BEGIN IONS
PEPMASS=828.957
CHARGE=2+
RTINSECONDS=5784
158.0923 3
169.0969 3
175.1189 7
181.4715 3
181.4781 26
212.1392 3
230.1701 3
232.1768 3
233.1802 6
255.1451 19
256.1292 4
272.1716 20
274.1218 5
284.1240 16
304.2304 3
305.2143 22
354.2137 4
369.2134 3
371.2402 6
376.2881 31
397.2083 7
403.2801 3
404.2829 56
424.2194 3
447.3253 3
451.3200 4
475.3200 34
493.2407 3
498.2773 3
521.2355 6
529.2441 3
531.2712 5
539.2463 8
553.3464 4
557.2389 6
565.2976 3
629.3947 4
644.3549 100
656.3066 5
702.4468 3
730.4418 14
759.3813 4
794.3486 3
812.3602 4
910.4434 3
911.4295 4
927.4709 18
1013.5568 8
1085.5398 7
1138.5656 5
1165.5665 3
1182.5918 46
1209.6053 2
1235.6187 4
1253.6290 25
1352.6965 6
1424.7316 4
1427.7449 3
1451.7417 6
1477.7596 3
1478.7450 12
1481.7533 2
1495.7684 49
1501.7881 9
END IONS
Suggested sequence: (tmtpro)-VAPGTPADLC(cam)VPR
Chance of being right: 99%
Formula: C66[13C]7H122N18[15N]2O21S | Theoretical neutral mass: 1655.8990 Da | Measured neutral mass: 1655.899 Da | Residues the ladder does not order: P6-A7
Interpreted peaks: 175.12 -> y1, 272.17 -> y2, 371.24 -> y3, 531.27 -> y4, 644.35 -> y5, 759.38 -> y6, 927.47 -> y8, 1085.54 -> y10, 1182.59 -> y11, 1253.63 -> y12, 404.28 -> b1, 475.32 -> b2, 629.39 -> b4, 730.44 -> b5, 1013.56 -> b8, 158.09 -> y1-NH3, 255.15 -> y2-NH3, 354.21 -> y3-NH3, 910.44 -> y8-NH3, 1165.57 -> y11-NH3, 1235.62 -> y12-H2O, 376.29 -> a1, 447.33 -> a2, 702.45 -> a5, 169.10 -> int(AP), 256.13 -> int(PGT), 274.12 -> int(LC(cam)), 284.12 -> int(PAD), 397.21 -> int(PADL), 424.22 -> int(PGTPA), 539.25 -> int(PGTPAD), 557.24 -> int(PADLC(cam)), 656.31 -> int(PADLC(cam)V), 305.21 -> cleaved tag

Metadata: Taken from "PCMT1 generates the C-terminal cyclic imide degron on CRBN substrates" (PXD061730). The study's record names Homo sapiens and Mus musculus. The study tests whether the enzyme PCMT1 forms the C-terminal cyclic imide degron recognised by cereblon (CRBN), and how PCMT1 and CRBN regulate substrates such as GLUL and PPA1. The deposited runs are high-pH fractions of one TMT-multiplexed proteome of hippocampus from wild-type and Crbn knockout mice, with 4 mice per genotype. Conditions of this sample: run type: fraction series; material: hippocampus; tmt channels: wild type and Crbn knockout mice (4 each); fraction: 7. Cleavage enzyme: trypsin. MS/MS on Orbitrap Eclipse, fragmentation by HCD.